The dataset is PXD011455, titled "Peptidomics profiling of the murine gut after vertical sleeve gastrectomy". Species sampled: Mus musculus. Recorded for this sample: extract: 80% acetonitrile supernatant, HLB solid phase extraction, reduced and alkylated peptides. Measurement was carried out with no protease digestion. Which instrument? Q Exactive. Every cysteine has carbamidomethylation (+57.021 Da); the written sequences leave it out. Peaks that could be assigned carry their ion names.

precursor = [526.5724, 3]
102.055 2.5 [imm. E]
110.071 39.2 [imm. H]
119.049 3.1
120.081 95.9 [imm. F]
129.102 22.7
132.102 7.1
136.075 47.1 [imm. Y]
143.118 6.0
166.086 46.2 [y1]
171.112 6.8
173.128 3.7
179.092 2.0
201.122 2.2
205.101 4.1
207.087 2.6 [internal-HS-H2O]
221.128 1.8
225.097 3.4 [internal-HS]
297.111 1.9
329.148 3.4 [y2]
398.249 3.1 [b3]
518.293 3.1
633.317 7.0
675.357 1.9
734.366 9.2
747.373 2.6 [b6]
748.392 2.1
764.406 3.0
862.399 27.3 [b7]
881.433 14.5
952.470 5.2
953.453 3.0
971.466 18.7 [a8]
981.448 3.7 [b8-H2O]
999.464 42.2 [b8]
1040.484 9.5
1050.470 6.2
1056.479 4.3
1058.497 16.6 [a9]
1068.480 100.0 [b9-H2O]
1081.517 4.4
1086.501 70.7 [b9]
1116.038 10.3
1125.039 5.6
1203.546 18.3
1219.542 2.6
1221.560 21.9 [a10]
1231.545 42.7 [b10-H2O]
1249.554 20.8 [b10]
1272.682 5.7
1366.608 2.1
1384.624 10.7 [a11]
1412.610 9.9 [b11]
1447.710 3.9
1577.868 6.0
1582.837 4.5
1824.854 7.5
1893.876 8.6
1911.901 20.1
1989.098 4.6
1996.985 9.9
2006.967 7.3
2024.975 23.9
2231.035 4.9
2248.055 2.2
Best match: RLQEGYDHSYYF, probability 99%
Modifications: none
Share of listed intensity explained: 69%
Cleavages seen: 7 of 11
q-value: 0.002
Protein match: S-formylglutathione hydrolase (Esd, Q9R0P3)
Protein positions: 253-264
Protein's organism: Mus musculus
Measured neutral mass: 1576.695 Da
Order not fixed by the main ion series: R1-Q3, E4-Y6